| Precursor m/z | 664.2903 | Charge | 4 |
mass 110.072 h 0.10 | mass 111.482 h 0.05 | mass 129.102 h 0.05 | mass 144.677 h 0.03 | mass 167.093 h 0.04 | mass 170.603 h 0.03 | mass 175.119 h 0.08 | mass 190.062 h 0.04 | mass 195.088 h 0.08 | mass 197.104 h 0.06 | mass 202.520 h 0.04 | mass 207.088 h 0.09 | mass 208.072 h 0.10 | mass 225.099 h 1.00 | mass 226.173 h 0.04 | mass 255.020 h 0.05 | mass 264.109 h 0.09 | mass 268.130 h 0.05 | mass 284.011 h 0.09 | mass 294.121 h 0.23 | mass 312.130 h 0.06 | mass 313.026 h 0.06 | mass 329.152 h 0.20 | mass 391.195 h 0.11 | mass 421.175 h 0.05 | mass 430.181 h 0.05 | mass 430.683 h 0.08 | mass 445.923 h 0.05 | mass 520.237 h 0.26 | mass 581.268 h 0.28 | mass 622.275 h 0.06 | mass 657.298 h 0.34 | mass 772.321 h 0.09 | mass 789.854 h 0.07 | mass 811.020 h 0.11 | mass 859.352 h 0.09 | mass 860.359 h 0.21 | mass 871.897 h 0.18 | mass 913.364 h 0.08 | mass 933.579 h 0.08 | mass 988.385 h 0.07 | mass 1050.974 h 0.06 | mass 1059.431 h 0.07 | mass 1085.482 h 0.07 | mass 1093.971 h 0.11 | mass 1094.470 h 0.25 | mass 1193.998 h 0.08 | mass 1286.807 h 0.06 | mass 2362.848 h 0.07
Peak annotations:
mz,ion
225.099,b2
657.298,y5
581.268,y16 3+
520.237,y4
1094.470,y20 2+ isotope
294.121,b3-H2O
329.152,y5 2+
1093.971,y20 2+
391.195,y3
110.072,imm H
772.321,y6
859.352,y7
207.088,b2-H2O
913.364,b9
175.119,y1
988.385,y8
789.854,b16-NH3 2+
1059.431,y9
622.275,y11 2+
197.104,a2
312.130,b3
430.181,y7 2+
421.175,y7-H2O 2+
Best candidate: SHSGVSENDSRPASPSAESDHESER (prob. 99%)
Modifications: none
Chemical formula: C103H160N36O47
Mass error: +3.2 ppm
Cleavages seen: 13 of 24
Organism: Homo sapiens
Measured neutral mass: 2653.132 Da

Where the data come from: Sample organism: Homo sapiens. Protease: trypsin. Precursors were fragmented using HCD.